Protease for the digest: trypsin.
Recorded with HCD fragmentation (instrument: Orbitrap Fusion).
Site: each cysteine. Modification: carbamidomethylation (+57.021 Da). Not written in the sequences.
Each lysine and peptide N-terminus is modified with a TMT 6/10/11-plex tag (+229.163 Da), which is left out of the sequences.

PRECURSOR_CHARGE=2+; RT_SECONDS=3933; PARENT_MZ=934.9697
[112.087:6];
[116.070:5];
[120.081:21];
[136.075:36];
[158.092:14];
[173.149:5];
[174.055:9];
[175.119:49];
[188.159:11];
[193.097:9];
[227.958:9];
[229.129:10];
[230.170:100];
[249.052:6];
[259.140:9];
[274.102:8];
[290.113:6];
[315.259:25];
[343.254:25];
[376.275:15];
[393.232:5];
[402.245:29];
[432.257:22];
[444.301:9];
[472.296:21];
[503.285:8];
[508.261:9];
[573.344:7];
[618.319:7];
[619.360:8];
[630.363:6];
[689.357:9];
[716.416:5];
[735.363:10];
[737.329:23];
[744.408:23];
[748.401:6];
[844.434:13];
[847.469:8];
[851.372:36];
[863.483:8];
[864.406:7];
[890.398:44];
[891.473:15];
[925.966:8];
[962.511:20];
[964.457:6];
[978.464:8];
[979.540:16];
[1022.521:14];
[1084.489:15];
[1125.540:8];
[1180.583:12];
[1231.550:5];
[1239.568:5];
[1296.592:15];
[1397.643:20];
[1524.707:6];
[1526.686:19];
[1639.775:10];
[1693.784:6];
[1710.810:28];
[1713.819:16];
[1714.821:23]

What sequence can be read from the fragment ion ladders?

Charge 2+ and m/z 934.9697 put the neutral mass of the precursor at 1867.925 Da.

Stepping through the y ions from the C-terminus, beginning from water plus a proton (19.018):
y1 175.119: +156.101 = R
y(n) 402.245: +227.126 = a gap that could be A + R, or L/I + N, or Q + V
y(n) 618.319: +216.074 = a gap that could be D + T, or E + S
y(n) 689.357: +71.038 = A
y(n) 978.464: +289.107 = a stretch that the mass alone does not identify
y(n) 1125.540: +147.076 = F
y(n) 1239.568: +114.028 = N
y(n) 1296.592: +57.024 = G
y(n) 1397.643: +101.051 = T
y(n) 1526.686: +129.043 = E
Gap from the last y ion to MH+: 342.25 = L/I with the terminal +229.16

b series (read from the N-terminus; start 1.007, a proton):
b1 343.254: +342.247 = L/I with the terminal +229.16
b2 472.296: +129.042 = E
b3 573.344: +101.048 = T
b4 630.363: +57.019 = G
b5 744.408: +114.045 = N
b6 891.473: +147.065 = F
b7 962.511: +71.038 = A
b(n) 1180.583: +218.072 = a gap that could be A + M(+15.99), or M + S
b(n) 1524.707: +344.124 = a stretch that the mass alone does not identify
Delta mass, final b ion to full peptide (MH+ minus water): 326.21 = a stretch that the mass alone does not identify

Across the two ladders, b 1524.707 to the complement of y 402.245: 57.01 = G
Across the two ladders, b 1524.707 to the complement of y 175.119: 170.11 = a gap that could be A + V, or G + L/I

The steps fix LETGNFA(218.072 Da)A(216.074 Da)G(170.11 Da)R, where a mass stands for residues that they leave open. I and L are not distinguished.

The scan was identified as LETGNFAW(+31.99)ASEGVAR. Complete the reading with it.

218.072 = W(+31.99) (calculated 218.069)
216.074 = SE (calculated 216.075)
170.11 = VA (calculated 170.106)
Its calculated mass is 1867.927 Da, and the precursor gives 1867.925.

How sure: very likely
Interpreted peaks: 112.087 R-17 immonium, 120.081 F immonium, 158.092 y1-17, 175.119 y1, 229.129 y2-17, 230.170 cleaved tag, 274.102 internal SEG, 290.113 internal AW(+31.99), 315.259 a1, 343.254 b1, 402.245 y4, 444.301 a2, 472.296 b2, 573.344 b3, 618.319 y6, 630.363 b4, 689.357 y7, 716.416 a5, 744.408 b5, 863.483 a6, 890.398 y8-17, 891.473 b6, 925.966 precursor-18^2, 962.511 b7, 978.464 y9, 1125.540 y10, 1180.583 b8, 1239.568 y11, 1296.592 y12, 1397.643 y13, 1524.707 b12, 1526.686 y14